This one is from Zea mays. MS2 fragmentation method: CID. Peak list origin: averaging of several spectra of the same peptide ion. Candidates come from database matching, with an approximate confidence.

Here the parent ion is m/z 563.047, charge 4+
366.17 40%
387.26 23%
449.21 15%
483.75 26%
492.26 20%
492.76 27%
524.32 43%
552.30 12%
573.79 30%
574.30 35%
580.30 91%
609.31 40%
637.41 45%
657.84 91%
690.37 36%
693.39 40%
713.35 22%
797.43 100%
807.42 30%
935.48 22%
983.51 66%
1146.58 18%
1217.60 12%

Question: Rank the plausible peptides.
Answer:
1. IHDITLNQPAYWC(+57.02)LHLVR, 99%

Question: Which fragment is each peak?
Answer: y3 387.26, y4 524.32, y5 637.41, y6 797.43, y7 983.51, y7++ 492.26, y8 1146.58, y8++ 573.79, y9 1217.60, y9++ 609.31, y10++ 657.84, b3 366.17, b5 580.30, b6 693.39, b7 807.42, b8 935.48, y7-NH3++ 483.75, y11-NH3++ 713.35, a5 552.30, y8++ isotope 574.30

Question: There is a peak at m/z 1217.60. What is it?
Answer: What appears at m/z 1217.60 is y9, namely the last 9 residues (AYWCLHLVR), charge 1+.

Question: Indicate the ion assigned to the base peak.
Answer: For m/z 797.43, the assignment is y6: the last 6 residues (CLHLVR), charge 1+.

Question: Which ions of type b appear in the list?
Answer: b3, b5, b6, b7 and b8.

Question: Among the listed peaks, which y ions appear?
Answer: y3, y4, y5, y6, y7, y8, y9 and y10.